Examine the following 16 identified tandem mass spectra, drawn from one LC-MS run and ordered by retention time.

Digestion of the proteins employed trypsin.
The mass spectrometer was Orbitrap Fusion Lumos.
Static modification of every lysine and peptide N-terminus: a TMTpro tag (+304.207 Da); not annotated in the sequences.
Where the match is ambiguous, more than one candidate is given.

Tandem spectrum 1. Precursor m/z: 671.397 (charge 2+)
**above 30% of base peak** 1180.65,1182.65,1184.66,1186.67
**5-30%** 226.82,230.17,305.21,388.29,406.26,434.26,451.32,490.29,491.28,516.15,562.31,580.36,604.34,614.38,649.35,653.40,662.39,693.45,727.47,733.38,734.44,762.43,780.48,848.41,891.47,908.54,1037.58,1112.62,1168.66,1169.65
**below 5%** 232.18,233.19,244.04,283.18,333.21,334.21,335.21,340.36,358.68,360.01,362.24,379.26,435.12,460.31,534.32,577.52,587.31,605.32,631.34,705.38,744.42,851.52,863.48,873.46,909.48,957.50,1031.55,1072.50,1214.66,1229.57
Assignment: EGASLEK - secure
Molecular formula: C46[13C]14H102N10[15N]4O19
Matched intensity: 34%
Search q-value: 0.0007
Observed mass: 1340.779 Da
Ion assignments: 451.32 (y(1)), 434.26 (b(1)), 891.47 (b(6)), 908.54 (y(6)), 649.35 (b(4)), 580.36 (y(2)), 762.43 (b(5)), 562.31 (b(3)), 780.48 (y(4)), 305.21 (intact tag), 693.45 (y(3)), 662.39 (prec-H2O++), 491.28 (b(2)), 734.44 (a(5)), 406.26 (a(1)), 863.48 (a(6)), 534.32 (a(3)), 744.42 (b(5)-H2O), 851.52 (y(5)), 631.34 (b(4)-H2O), 873.46 (b(6)-H2O)

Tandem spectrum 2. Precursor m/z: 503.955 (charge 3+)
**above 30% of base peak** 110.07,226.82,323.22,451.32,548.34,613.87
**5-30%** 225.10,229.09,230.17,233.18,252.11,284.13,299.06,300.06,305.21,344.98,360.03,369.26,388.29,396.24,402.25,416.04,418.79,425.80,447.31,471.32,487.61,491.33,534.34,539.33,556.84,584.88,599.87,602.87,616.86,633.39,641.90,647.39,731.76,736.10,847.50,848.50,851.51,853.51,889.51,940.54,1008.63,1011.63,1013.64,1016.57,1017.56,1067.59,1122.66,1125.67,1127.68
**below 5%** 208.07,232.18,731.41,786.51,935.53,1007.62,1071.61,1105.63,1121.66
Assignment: KLMMNHQ - probable
Molecular formula: C53[13C]14H114N14[15N]4O16S2
Matched intensity: 32%
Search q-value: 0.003
Observed mass: 1508.843 Da
Ion assignments: 110.07 (imm. H), 548.34 (b(4)-NH3++), 613.87 (b(5)++), 369.26 (b(1)++), 305.21 (intact tag), 491.33 (b(3)++), 425.80 (b(2)++), 284.13 (y(2)), 556.84 (b(4)++)

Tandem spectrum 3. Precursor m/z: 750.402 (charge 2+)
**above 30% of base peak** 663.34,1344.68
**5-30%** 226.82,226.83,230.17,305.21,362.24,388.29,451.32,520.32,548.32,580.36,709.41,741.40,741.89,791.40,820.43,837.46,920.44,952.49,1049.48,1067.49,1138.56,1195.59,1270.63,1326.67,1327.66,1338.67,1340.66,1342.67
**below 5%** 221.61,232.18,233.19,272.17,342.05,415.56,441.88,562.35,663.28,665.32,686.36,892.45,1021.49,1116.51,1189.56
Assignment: GWDQEEK - secure
Molecular formula: C54[13C]14H104N12[15N]4O21
Matched intensity: 46%
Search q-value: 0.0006
Observed mass: 1498.789 Da
Ion assignments: 663.34 (b(3)), 451.32 (y(1)), 920.44 (b(5)), 837.46 (y(4)), 1049.48 (b(6)), 580.36 (y(2)), 791.40 (b(4)), 952.49 (y(5)), 709.41 (y(3)), 548.32 (b(2)), 305.21 (intact tag), 362.24 (b(1)), 741.40 (prec-H2O++), 520.32 (a(2)), 820.43 (y(4)-NH3), 1138.56 (y(6)), 741.89 (prec-NH3++), 1021.49 (a(6)), 562.35 (y(2)-H2O), 892.45 (a(5))

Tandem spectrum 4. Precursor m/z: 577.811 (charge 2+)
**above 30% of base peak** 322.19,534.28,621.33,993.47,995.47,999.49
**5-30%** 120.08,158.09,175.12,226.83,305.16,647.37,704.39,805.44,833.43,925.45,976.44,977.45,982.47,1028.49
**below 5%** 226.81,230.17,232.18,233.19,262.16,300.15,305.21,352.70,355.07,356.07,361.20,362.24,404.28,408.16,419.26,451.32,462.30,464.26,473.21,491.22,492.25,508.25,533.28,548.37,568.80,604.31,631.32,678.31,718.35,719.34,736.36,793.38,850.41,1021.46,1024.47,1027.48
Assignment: GGDLGEFR - secure
Molecular formula: C44[13C]7H80N12[15N]2O16
Matched intensity: 49%
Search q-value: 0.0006
Observed mass: 1153.607 Da
Ion assignments: 621.33 (y(5)), 322.19 (y(2)), 534.28 (b(3)), 833.43 (b(6)), 175.12 (y(1)), 704.39 (b(5)), 305.16 (y(2)-NH3), 805.44 (a(6)), 647.37 (b(4)), 120.08 (imm. F), 158.09 (y(1)-NH3), 508.25 (y(4)), 604.31 (y(5)-NH3), 491.22 (y(4)-NH3), 300.15 (int(LGE)), 305.21 (intact tag), 568.80 (prec-H2O++), 719.34 (y(6)-NH3), 362.24 (b(1)), 736.36 (y(6)), 718.35 (y(6)-H2O), 793.38 (y(7)), 419.26 (b(2))

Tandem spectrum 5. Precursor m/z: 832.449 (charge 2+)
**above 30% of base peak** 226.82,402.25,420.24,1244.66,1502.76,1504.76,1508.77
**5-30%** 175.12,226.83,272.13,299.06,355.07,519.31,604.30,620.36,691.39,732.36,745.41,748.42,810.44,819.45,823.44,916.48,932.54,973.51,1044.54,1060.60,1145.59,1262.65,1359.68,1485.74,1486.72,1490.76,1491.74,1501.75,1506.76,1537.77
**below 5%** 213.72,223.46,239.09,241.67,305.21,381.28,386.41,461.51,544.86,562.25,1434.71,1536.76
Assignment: DVTAGAIQSDINR - secure
Molecular formula: C63[13C]7H119N19[15N]2O25
Matched intensity: 44%
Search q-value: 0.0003
Observed mass: 1662.883 Da
Ion assignments: 1244.66 (y(12)), 402.25 (y(3)), 420.24 (b(1)), 819.45 (b(6)), 932.54 (b(7)), 973.51 (y(9)), 1145.59 (y(11)), 620.36 (b(3)), 1262.65 (b(10)), 1044.54 (y(10)), 519.31 (b(2)), 748.42 (b(5)), 691.39 (b(4)), 823.44 (prec-H2O++), 272.13 (y(2)-NH3), 175.12 (y(1)), 732.36 (y(6)), 604.30 (y(5)), 1060.60 (b(8)), 916.48 (y(8)), 305.21 (intact tag)

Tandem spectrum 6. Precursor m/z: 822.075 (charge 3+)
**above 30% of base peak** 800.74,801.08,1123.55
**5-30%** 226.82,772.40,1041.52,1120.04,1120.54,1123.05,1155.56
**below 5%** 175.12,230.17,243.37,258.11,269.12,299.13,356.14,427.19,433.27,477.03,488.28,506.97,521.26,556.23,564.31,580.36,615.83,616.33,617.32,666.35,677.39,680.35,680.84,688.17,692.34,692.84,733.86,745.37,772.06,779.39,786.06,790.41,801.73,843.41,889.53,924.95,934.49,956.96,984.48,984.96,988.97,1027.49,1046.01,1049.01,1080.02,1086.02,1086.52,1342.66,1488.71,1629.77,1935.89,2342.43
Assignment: QMLQEM[+15.9949]GREPTPEELAER - probable
Molecular formula: C96[13C]7H171N27[15N]2O36S2
Matched intensity: 14%
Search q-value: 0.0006
Observed mass: 2463.203 Da
Ion assignments: 1120.54 (b(7)-H2O), 1041.52 (y(9)), 488.28 (y(4)), 175.12 (y(1)), 843.41 (y(7)), 677.39 (b(3)), 433.27 (b(1)), 617.32 (y(5)), 564.31 (b(2)), 988.97 (b(14)++), 692.84 (y(12)++ iso1), 934.49 (b(5)), 692.34 (y(12)++), 521.26 (y(9)++)

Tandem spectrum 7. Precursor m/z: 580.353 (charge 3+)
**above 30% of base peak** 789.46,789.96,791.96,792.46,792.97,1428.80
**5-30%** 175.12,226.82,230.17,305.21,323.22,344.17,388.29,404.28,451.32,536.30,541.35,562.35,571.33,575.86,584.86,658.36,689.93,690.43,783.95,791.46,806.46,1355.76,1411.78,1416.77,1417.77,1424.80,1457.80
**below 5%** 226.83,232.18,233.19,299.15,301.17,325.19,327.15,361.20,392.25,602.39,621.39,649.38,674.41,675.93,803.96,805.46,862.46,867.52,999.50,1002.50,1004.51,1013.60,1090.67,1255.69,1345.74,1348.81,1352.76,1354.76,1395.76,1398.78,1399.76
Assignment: SGSIKSPIWR - probable
Molecular formula: C67[13C]14H133N17[15N]4O20
Matched intensity: 16%
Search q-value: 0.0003
Observed mass: 1738.037 Da
Ion assignments: 175.12 (y(1)), 584.86 (b(6)++), 690.43 (b(8)++ iso1), 689.93 (b(8)++), 305.21 (intact tag), 571.33 (y(4)), 658.36 (y(5)), 344.17 (y(2)-NH3), 536.30 (b(3)), 541.35 (b(5)++), 575.86 (b(6)-H2O++), 361.20 (y(2)), 674.41 (y(9)++), 649.38 (b(4)), 392.25 (b(1)), 621.39 (a(4)), 1090.67 (y(6))

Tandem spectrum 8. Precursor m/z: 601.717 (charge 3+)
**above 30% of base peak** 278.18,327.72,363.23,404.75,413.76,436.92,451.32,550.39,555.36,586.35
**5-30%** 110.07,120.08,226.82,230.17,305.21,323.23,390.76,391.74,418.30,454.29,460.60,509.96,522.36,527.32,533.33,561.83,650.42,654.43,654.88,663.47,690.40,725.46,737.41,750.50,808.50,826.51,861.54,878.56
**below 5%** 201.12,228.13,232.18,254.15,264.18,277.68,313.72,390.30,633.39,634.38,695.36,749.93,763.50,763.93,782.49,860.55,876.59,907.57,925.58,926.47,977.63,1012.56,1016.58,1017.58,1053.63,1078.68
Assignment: IHVATVQSLVK - secure
Molecular formula: C70[13C]14H145N17[15N]4O21
Matched intensity: 70%
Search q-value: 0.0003
Observed mass: 1802.129 Da
Ion assignments: 404.75 (b(5)-H2O++), 451.32 (y(1)), 550.39 (y(2)), 278.18 (b(2)++), 555.36 (b(2)), 363.23 (b(4)++), 327.72 (b(3)++), 413.76 (b(5)++), 750.50 (y(4)), 418.30 (b(1)), 110.07 (imm. H), 561.83 (b(8)-H2O++), 654.43 (b(3)), 454.29 (b(6)-H2O++), 663.47 (y(3)), 725.46 (b(4)), 878.56 (y(5)), 861.54 (y(5)-NH3), 527.32 (b(7)++), 305.21 (intact tag), 826.51 (b(5)), 808.50 (b(5)-H2O), 390.30 (a(1)), 907.57 (b(6)-H2O), 925.58 (b(6)), 977.63 (y(6)), 201.12 (int(TV)), 860.55 (y(5)-H2O), 228.13 (int(VQ)), 1078.68 (y(7)), 1053.63 (b(7))

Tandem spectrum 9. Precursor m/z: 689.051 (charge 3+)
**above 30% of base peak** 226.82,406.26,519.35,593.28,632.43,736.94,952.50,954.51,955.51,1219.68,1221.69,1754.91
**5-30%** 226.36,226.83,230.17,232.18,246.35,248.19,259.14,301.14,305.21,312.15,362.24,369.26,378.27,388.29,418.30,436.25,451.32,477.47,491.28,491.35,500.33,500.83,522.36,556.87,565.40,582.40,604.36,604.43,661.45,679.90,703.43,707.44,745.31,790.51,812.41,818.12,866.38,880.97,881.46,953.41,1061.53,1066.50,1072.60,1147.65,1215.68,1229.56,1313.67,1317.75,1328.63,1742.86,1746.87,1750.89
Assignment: KVYLSSADWMTR - secure
Molecular formula: C81[13C]14H151N19[15N]4O25S
Matched intensity: 20%
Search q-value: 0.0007
Observed mass: 2064.131 Da
Ion assignments: 593.28 (y(4)), 736.94 (b(8)++), 556.87 (b(4)++), 305.21 (intact tag), 1328.63 (y(11)), 369.26 (b(1)++), 953.41 (y(8)), 1066.50 (y(9)), 1229.56 (y(10)), 500.83 (b(3)++ iso1), 500.33 (b(3)++), 866.38 (y(7)), 259.14 (y(2)-NH3)

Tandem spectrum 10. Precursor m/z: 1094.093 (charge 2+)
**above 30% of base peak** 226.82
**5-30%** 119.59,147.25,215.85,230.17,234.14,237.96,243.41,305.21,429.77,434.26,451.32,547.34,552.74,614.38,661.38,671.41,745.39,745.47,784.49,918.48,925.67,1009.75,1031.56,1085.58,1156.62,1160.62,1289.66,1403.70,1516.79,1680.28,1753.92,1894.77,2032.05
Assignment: ELNEQLEENLGYK - secure
Molecular formula: C84[13C]14H157N19[15N]4O32
Matched intensity: 47%
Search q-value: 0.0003
Observed mass: 2186.171 Da
Ion assignments: 671.41 (y(3)), 451.32 (y(1)), 1085.58 (prec-NH3++), 918.48 (b(5)), 614.38 (y(2)), 1160.62 (b(7)), 1403.70 (b(9)), 784.49 (y(4)), 661.38 (b(3)), 1289.66 (b(8)), 1516.79 (b(10)), 434.26 (b(1)), 1156.62 (y(7)), 547.34 (b(2)), 1753.92 (y(12)), 305.21 (intact tag)

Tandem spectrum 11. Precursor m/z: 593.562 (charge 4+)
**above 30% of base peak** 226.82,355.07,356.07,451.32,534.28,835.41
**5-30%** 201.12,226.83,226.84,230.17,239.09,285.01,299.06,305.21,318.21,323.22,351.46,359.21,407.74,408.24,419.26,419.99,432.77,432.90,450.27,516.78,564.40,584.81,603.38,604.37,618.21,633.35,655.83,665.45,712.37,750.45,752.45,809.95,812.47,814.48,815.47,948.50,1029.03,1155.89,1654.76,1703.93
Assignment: NDVSDLIDYDDHTLK - secure
Molecular formula: C91[13C]14H165N21[15N]4O36
Matched intensity: 41%
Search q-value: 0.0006
Observed mass: 2370.219 Da
Ion assignments: 534.28 (b(2)), 451.32 (y(1)), 835.41 (b(5)), 655.83 (y(8)++), 665.45 (y(3)), 564.40 (y(2)), 633.35 (b(3)), 305.21 (intact tag), 516.78 (y(6)++), 419.26 (b(1)), 712.37 (y(9)++), 948.50 (b(6)), 450.27 (y(5)-H2O++)

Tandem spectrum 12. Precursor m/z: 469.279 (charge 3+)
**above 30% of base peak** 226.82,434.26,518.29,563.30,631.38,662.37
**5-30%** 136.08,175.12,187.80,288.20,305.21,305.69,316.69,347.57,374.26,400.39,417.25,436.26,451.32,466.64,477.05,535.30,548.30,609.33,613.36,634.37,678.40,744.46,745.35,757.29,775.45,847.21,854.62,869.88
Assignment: EEVLLTEIR - secure
Molecular formula: C56[13C]7H109N13[15N]2O20
Matched intensity: 69%
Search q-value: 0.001
Observed mass: 1404.815 Da
Ion assignments: 563.30 (b(2)), 662.37 (b(3)), 518.29 (y(4)), 631.38 (y(5)), 434.26 (b(1)), 288.20 (y(2)), 775.45 (b(4)), 744.46 (y(6)), 535.30 (a(2)), 634.37 (a(3)), 417.25 (y(3)), 305.21 (intact tag), 613.36 (y(5)-H2O), 175.12 (y(1))

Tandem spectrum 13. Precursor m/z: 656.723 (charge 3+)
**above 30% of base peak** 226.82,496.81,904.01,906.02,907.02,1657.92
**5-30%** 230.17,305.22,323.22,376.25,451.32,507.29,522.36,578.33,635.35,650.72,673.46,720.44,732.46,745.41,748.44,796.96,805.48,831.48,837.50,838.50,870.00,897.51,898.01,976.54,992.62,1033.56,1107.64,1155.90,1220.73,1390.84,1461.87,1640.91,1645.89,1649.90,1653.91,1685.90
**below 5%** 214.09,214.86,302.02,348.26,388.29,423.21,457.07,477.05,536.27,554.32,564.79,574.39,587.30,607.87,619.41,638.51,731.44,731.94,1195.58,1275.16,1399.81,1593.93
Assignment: AMAGLIDGISQKR - secure
Molecular formula: C73[13C]14H152N20[15N]4O24S
Matched intensity: 34%
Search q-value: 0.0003
Observed mass: 1967.147 Da
Ion assignments: 496.81 (y(6)++), 976.54 (b(7)), 748.44 (b(5)), 992.62 (y(6)), 635.35 (b(4)), 376.25 (b(1)), 1107.64 (y(7)), 796.96 (y(12)++), 1390.84 (y(10)), 1220.73 (y(8)), 507.29 (b(2)), 305.22 (intact tag), 578.33 (b(3)), 650.72 (prec-H2O+++), 805.48 (y(4)-NH3), 1461.87 (y(11)), 1033.56 (b(8)), 720.44 (a(5)), 348.26 (a(1)), 731.94 (y(11)++ iso1), 731.44 (y(11)++), 554.32 (y(7)++)

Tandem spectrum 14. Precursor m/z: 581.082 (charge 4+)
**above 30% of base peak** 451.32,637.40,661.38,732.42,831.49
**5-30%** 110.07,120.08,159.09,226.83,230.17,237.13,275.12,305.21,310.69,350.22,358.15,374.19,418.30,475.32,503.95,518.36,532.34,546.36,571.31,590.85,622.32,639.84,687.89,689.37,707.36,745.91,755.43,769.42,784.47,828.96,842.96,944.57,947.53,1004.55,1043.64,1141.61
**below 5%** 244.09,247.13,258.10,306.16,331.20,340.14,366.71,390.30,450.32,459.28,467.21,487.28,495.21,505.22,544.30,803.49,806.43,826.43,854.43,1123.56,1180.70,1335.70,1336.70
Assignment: LGADAVIVHHGYFWK - secure
Molecular formula: C99[13C]14H167N23[15N]4O25
Matched intensity: 88%
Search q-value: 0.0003
Observed mass: 2320.299 Da
Ion assignments: 661.38 (b(4)), 451.32 (y(1)), 732.42 (b(5)), 637.40 (y(2)), 831.49 (b(6)), 475.32 (b(2)), 1004.55 (y(5)), 571.31 (y(6)++), 159.09 (imm. W), 418.30 (b(1)), 546.36 (b(3)), 687.89 (b(11)++), 745.91 (y(9)++), 310.69 (y(2)-NH3++), 784.47 (y(3)), 639.84 (y(7)++), 110.07 (imm. H), 120.08 (imm. F), 350.22 (int(IVH)), 1043.64 (b(8)), 1141.61 (y(6)), 769.42 (b(12)++), 275.12 (int(HH)), 944.57 (b(7)), 689.37 (y(8)++), 947.53 (y(4)), 305.21 (intact tag), 358.15 (int(HGY)), 590.85 (b(9)++), 518.36 (a(3)), 842.96 (b(13)++), 374.19 (int(VHH)), 237.13 (int(VH)), 505.22 (int(HGYF)), 487.28 (int(IVHH)), 390.30 (a(1)), 495.21 (int(HHGY)), 244.09 (int(GAD)), 1180.70 (b(9)), 803.49 (a(6)), 247.13 (int(HH-CO))

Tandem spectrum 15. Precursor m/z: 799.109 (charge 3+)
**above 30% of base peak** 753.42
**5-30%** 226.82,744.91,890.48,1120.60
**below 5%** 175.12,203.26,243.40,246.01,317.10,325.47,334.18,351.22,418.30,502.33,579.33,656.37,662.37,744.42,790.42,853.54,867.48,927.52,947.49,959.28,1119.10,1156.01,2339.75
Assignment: IEDIDPPREVPGAAETILR - probable
Molecular formula: C99[13C]7H176N26[15N]2O34
Matched intensity: 77%
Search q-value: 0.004
Observed mass: 2394.305 Da
Ion assignments: 753.42 (y(14)++), 890.48 (b(5)), 744.91 (y(14)-NH3++), 656.37 (y(12)++), 662.37 (b(3)), 927.52 (y(9)), 502.33 (y(4)), 418.30 (b(1)), 175.12 (y(1)), 744.42 (y(14)-H2O++), 947.49 (b(15)++), 867.48 (y(16)++), 579.33 (int(PPREV))

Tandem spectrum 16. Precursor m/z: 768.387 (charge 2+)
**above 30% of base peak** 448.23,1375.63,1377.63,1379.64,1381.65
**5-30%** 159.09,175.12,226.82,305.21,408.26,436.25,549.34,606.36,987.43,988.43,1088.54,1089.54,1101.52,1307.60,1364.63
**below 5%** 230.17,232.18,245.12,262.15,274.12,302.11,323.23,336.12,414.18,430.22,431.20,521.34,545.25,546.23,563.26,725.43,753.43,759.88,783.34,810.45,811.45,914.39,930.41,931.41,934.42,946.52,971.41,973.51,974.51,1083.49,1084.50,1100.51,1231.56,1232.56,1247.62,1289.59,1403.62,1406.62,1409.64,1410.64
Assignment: MLGFGYDWSR - secure
Molecular formula: C65[13C]7H103N15[15N]2O18S
Matched intensity: 38%
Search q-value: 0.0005
Observed mass: 1534.759 Da
Ion assignments: 448.23 (y(3)), 436.25 (b(1)), 175.12 (y(1)), 1088.54 (b(7)), 549.34 (b(2)), 159.09 (imm. W), 606.36 (b(3)), 408.26 (a(1)), 305.21 (intact tag), 987.43 (y(8)), 811.45 (b(5) iso1), 810.45 (b(5)), 1100.51 (y(9)), 245.12 (y(2)-NH3), 753.43 (b(4)), 431.20 (y(3)-NH3), 430.22 (y(3)-H2O), 262.15 (y(2)), 725.43 (a(4)), 931.41 (y(7) iso1), 783.34 (y(6)), 930.41 (y(7)), 563.26 (y(4)), 974.51 (b(6) iso1), 973.51 (b(6)), 546.23 (y(4)-NH3), 521.34 (a(2)), 336.12 (int(GYD)), 1084.50 (y(9)-NH3 iso1), 1083.49 (y(9)-NH3), 545.25 (y(4)-H2O)